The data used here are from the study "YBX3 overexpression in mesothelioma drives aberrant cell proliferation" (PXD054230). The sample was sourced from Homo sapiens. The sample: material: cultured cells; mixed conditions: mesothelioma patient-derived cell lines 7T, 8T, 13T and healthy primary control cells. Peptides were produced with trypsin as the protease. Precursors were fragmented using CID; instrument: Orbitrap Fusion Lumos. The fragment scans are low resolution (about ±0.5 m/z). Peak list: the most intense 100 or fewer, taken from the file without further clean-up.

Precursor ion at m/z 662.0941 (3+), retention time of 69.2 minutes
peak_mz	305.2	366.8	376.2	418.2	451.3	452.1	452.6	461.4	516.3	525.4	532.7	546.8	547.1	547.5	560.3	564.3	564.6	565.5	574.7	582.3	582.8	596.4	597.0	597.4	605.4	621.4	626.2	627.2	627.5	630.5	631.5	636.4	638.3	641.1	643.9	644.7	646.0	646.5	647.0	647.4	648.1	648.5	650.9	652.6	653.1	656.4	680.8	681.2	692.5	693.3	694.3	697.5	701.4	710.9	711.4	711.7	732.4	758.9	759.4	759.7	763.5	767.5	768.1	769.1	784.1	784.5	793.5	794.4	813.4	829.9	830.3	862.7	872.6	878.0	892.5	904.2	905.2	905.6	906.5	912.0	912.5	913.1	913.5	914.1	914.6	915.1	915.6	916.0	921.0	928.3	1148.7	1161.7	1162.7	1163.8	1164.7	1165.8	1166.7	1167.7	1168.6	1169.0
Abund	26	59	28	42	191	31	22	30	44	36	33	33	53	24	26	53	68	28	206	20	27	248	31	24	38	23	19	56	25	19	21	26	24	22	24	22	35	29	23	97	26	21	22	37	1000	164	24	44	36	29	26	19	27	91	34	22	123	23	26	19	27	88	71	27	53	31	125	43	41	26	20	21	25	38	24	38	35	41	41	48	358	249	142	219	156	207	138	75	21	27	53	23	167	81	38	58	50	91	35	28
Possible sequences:
1. [+304.2071]-LK[+304.2071]NQVTQLK[+304.2071] (prob. 90%)
Molecular formula: C71[13C]21H161N17[15N]6O23
Theoretical neutral mass: 1983.2662 Da
Explained intensity: 17%
Bonds covered: 6 of 8
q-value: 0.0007
Protein: C-1-tetrahydrofolate synthase, cytoplasmic (MTHFD1, P11586)
Taxon: Homo sapiens
Neutral mass: 1983.260 Da
Stretches of unproven order: K2-Q4
Annotation: 596.4 [b5 2+] | 451.3 [y1] | 656.4 [prec-H2O 3+] | 793.5 [y4] | 647.4 [b6 2+] | 710.9 [b7 2+] | 767.5 [b8 2+] | 794.4 [y4 M+1] | 418.2 [b1] | 692.5 [y3] | 892.5 [y5]